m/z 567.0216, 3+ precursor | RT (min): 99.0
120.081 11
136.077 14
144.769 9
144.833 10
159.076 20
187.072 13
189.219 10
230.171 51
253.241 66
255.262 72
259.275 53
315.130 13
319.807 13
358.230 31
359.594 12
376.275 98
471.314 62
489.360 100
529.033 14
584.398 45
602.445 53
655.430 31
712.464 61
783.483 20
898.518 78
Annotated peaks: 376.275 y1, 489.360 y2, 602.445 y3, 358.230 b1, 471.314 b2, 584.398 b3, 655.430 b4, 712.464 b5, 783.483 b6, 898.518 b7, 159.076 int. AD-CO, 187.072 int. AD, 315.130 int. DAQ, 230.171 cleaved tag
Best candidate: (tmt)-QLLAGADAQLLK(tmt) - 99%
Mass error: -0.9 ppm
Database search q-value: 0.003
Source protein: Unconventional myosin-Ia (Myo1a, O88329)
Organism: Mus musculus
Peptide ends: one end was not made by the enzyme
Residues the ladder does not order: A8-Q9

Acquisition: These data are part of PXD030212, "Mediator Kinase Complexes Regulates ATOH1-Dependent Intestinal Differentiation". Biological source: Mus musculus. Conditions of this sample: material: small intestinal organoids. The digest was prepared with trypsin. The experiment used Orbitrap Exploris 480 as its mass spectrometer.